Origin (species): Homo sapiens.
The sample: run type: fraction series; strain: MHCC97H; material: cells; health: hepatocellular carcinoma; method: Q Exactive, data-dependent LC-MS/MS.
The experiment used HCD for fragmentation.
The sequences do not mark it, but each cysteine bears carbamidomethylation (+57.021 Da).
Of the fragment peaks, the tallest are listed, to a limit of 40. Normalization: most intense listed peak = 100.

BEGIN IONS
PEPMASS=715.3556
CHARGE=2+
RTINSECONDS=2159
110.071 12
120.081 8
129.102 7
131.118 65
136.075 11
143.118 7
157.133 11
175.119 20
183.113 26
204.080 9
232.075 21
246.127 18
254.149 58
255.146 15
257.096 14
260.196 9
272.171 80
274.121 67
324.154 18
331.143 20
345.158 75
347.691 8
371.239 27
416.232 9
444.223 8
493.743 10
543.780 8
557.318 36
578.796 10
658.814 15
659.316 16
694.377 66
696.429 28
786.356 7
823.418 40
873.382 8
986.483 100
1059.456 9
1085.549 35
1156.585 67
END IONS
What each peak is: 110.071 -> Imm-H; 136.075 -> Imm-Y; 175.119 -> y1; 204.080 -> internal CA-CO; 232.075 -> internal CA; 246.127 -> a2; 255.146 -> y2-NH3; 272.171 -> y2; 274.121 -> b2; 331.143 -> internal CAV; 345.158 -> b3; 347.691 -> y5^2; 371.239 -> y3; 416.232 -> a4; 444.223 -> b4; 493.743 -> y7^2; 557.318 -> y4; 578.796 -> y9^2; 658.814 -> y10^2; 659.316 -> y10^2 isotope; 694.377 -> y5; 823.418 -> y6; 873.382 -> b7; 986.483 -> y7; 1085.549 -> y8; 1156.585 -> y9
Likeliest peptide: LCAVYEHWVPR
Confidence in the match: 99%
Modified residues: only the fixed ones | Elemental formula: C66H96N18O16S | Theoretical neutral mass: 1428.6972 Da | Bonds covered: 10 of 10 | From protein: UDP-glucose 6-dehydrogenase (UGDH, O60701) | Organism: Homo sapiens